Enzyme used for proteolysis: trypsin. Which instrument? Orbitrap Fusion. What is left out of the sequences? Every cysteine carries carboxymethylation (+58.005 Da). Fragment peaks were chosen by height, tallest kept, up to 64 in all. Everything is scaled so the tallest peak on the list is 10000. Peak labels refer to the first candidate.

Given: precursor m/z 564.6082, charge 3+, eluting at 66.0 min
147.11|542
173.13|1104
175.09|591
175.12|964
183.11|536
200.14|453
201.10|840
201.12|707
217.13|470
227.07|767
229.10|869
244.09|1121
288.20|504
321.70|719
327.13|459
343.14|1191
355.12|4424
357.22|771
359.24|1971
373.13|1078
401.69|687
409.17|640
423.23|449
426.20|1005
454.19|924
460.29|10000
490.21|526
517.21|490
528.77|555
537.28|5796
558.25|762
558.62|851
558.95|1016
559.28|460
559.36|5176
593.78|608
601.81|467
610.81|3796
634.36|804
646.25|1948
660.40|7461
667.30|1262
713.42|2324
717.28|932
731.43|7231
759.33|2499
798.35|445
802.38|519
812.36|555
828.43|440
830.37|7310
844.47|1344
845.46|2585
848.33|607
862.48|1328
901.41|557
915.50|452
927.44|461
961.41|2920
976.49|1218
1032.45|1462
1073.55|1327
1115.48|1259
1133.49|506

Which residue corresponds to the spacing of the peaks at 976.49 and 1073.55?
The gap equals 97.06 and corresponds to proline (P), which has a residue mass of 97.05.

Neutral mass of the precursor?
(m/z − 1.00728) × 3 = 1690.803 Da.

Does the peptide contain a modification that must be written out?
No, none.

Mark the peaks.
{"147.11": "y1 +K", "634.36": "y5", "845.46": "y7 +NP", "423.23": "y7^2+", "976.49": "y8 +M", "1073.55": "y9 +P", "537.28": "y9^2+", "610.81": "y10^2+ +F", "373.13": "b3 +EDQ", "961.41": "b8", "828.43": "y7-NH3", "528.77": "y9-NH3^2+", "601.81": "y10-H2O^2+", "227.07": "b2-H2O", "355.12": "b3-H2O", "454.19": "b4-H2O", "343.14": "internal PMN", "490.21": "internal FPMN"}

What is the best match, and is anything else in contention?
EDQVFPMNPPKFDK (confident)
Apparently also in the isolation window: YSHEEIAMATVTALR (3+, m/z 564.62): y1 175.12, y2 288.20, y3 359.24, y4 460.29, b4 517.21, y5 559.36, b5 646.25, y6 660.40, b6 759.33, b7 830.37, y8 862.48, b9 1032.45, b10 1133.49